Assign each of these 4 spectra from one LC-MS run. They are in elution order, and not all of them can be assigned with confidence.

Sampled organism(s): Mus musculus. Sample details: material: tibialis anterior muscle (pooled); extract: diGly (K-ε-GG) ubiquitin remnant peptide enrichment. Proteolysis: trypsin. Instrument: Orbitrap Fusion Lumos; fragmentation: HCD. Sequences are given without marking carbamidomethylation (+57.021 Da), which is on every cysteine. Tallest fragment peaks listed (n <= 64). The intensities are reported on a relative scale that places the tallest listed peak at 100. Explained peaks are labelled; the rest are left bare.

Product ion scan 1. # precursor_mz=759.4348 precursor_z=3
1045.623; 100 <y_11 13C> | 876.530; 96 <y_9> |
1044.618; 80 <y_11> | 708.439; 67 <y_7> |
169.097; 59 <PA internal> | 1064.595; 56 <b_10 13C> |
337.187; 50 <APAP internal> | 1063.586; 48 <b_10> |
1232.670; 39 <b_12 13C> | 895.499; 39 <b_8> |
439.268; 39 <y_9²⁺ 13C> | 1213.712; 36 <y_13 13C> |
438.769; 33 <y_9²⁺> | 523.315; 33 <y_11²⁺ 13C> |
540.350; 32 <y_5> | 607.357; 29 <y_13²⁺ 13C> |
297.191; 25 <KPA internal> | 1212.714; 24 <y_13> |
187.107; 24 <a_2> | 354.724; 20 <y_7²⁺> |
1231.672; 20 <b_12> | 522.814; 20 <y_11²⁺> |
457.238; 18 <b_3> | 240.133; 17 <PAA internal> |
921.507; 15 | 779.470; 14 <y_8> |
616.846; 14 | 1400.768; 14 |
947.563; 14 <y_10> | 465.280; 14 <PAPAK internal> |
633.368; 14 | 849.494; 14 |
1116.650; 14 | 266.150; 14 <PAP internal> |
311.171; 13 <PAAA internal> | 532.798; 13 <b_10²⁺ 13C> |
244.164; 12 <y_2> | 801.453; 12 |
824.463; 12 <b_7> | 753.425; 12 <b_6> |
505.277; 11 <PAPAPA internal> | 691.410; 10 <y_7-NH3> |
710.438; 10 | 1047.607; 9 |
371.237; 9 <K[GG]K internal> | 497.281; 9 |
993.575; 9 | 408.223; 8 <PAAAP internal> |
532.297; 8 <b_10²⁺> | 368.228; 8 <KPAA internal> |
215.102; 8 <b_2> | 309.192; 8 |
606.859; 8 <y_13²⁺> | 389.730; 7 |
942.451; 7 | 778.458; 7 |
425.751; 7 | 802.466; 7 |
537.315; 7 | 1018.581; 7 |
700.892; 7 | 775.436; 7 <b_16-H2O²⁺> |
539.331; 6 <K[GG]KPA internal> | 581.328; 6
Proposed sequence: DVK[GG]KPAAAPAPAPAPAPAPAKPK as its M+1 isotope
Match probability: 98%
Mods: a diglycine remnant of ubiquitin on K3
Molecular formula: C104H171N29O28
Share of listed intensity explained: 85%
Backbone bonds with an ion: 13 of 22
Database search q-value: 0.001

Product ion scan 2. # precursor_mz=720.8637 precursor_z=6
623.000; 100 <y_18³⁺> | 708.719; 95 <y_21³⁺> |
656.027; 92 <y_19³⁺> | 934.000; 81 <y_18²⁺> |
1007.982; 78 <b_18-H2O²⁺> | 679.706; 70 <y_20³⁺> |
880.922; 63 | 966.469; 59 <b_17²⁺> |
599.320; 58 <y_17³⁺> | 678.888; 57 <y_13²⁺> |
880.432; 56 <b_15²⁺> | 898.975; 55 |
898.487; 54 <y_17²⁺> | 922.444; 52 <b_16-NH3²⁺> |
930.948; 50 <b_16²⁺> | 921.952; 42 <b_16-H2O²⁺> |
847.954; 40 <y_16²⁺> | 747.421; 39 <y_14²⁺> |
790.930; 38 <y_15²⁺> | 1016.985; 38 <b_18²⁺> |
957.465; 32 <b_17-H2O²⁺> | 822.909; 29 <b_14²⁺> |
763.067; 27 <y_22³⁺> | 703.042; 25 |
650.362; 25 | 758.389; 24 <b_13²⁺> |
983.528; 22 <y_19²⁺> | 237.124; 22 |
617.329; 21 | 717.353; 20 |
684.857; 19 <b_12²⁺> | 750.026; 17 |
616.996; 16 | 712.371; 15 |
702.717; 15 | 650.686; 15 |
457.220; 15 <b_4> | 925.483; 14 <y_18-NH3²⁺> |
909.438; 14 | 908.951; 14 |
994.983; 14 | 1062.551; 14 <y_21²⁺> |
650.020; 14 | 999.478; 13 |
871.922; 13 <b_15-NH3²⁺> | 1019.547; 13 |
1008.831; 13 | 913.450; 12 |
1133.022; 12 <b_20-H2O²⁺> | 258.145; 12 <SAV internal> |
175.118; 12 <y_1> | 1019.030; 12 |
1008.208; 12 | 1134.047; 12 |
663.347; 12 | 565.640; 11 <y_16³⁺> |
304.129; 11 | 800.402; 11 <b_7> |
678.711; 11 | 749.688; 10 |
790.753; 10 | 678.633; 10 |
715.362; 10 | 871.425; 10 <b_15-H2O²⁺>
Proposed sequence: YGVHTLEINRANFEDTATYSAVATNSHGQVSTNAAVVVRR as its M+1 isotope
Match probability: 90%
Mods: none
Molecular formula: C185H292N58O62
Share of listed intensity explained: 72%
Backbone bonds with an ion: 19 of 39
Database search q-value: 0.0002

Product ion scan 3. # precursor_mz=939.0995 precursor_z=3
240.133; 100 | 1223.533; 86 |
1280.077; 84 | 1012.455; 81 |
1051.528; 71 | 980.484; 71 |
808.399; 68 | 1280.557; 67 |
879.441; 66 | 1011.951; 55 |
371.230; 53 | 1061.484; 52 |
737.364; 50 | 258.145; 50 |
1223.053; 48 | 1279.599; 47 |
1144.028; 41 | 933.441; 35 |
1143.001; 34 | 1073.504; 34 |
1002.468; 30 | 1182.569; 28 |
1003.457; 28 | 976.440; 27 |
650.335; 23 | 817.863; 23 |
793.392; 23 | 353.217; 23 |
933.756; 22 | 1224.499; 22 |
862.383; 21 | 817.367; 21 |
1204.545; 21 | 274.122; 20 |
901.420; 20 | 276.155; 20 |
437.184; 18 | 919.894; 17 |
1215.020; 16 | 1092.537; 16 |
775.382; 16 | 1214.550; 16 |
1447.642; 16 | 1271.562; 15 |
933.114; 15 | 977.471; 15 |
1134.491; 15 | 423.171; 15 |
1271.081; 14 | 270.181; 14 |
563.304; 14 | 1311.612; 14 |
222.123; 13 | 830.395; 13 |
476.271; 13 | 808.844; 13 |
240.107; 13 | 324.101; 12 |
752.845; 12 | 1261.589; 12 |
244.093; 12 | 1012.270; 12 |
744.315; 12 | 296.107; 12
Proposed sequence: no confident match

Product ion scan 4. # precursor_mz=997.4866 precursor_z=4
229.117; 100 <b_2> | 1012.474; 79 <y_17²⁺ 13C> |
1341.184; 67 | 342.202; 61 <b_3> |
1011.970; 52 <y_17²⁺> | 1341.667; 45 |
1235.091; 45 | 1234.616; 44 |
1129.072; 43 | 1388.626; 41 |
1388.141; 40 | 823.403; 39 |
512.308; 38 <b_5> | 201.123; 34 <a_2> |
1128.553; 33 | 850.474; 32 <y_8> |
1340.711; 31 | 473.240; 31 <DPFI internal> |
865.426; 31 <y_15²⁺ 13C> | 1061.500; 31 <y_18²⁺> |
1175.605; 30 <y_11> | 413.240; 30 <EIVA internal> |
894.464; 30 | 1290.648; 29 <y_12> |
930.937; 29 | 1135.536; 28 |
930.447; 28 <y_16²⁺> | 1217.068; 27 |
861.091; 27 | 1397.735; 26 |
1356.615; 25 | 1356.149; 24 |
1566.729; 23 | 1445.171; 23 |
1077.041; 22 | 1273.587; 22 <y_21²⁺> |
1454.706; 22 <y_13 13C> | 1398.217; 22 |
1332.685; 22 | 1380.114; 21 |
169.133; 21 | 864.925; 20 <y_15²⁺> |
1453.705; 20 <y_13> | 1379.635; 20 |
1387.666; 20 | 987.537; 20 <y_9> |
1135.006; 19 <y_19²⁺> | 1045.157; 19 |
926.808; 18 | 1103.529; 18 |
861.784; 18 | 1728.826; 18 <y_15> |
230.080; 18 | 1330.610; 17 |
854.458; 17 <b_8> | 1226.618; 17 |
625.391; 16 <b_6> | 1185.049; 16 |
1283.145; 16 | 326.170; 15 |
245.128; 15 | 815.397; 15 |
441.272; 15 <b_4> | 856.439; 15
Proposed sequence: VEIVAINDPFIDLNYM[Oxidation]VYMFQYDSTHGKFNGTVK as its M+2 isotope
Match probability: 50%
Alternatives: VEIVAINDPFIDLN[Deamidated]YM[Oxidation]VYMFQYDSTHGKFNGTVK as its M+1 isotope - 25%; VEIVAINDP[Oxidation]FIDLNYMVYMFQYDSTHGKFNGTVK as its M+2 isotope - 20%